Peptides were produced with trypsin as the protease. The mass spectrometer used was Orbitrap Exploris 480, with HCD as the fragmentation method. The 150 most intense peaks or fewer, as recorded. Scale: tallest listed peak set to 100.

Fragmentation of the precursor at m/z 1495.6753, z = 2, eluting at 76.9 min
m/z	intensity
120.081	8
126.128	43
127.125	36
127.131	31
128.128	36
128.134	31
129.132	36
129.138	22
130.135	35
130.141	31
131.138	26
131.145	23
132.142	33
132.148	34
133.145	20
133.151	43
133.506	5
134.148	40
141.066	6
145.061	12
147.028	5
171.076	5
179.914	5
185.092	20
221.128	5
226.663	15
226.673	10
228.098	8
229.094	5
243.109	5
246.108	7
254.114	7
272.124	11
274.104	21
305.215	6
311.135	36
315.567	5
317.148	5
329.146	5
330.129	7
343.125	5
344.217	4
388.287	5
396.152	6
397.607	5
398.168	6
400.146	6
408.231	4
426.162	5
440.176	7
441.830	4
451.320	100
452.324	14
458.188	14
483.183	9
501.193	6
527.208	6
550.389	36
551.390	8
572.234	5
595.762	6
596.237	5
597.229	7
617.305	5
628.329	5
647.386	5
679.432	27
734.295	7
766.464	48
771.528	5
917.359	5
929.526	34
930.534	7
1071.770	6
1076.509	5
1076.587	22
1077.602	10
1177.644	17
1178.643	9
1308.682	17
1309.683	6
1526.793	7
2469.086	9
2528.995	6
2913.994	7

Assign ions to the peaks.
120.081 = imm(F), 126.128 = tag reporter, 127.125 = tag reporter, 127.131 = tag reporter, 128.128 = tag reporter, 128.134 = tag reporter, 129.132 = tag reporter, 129.138 = tag reporter, 130.135 = tag reporter, 130.141 = tag reporter, 131.138 = tag reporter, 131.145 = tag reporter, 132.142 = tag reporter, 132.148 = tag reporter, 133.145 = tag reporter, 133.151 = tag reporter, 134.148 = tag reporter, 145.061 = int SG, 185.092 = b2, 228.098 = int SGT-H2O, 229.094 = int GGGG, 246.108 = int SGT, 254.114 = b3-H2O, 272.124 = b3, 274.104 = int SGE, 305.215 = tag ion, 311.135 = b4-H2O, 329.146 = b4, 330.129 = int EEA, 440.176 = b5-H2O, 451.320 = y1, 452.324 = y1 isotope, 458.188 = b5, 527.208 = b6-H2O, 550.389 = y2, 551.390 = y2 isotope, 679.432 = y3, 766.464 = y4, 929.526 = y5, 930.534 = y5 isotope, 1076.587 = y6, 1177.644 = y7, 1178.643 = y7 isotope, 1308.682 = y8, 1309.683 = y8 isotope, 1526.793 = y10

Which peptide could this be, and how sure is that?
(ac)-AASGESGTSGGGGSTEEAFMTFYSEVK(tmtpro)
ID confidence: 99%
Could also be: none

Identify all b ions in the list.
b2, b3, b4 and b5.

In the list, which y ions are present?
y1, y2, y3, y4, y5, y6, y7, y8 and y10.

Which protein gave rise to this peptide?
DnaJ homolog subfamily C member 8 (DNAJC8, O75937), residues 2 to 28.

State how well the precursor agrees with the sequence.
The calculated m/z equals 1495.6803; accordingly, the error equals -3.3 ppm.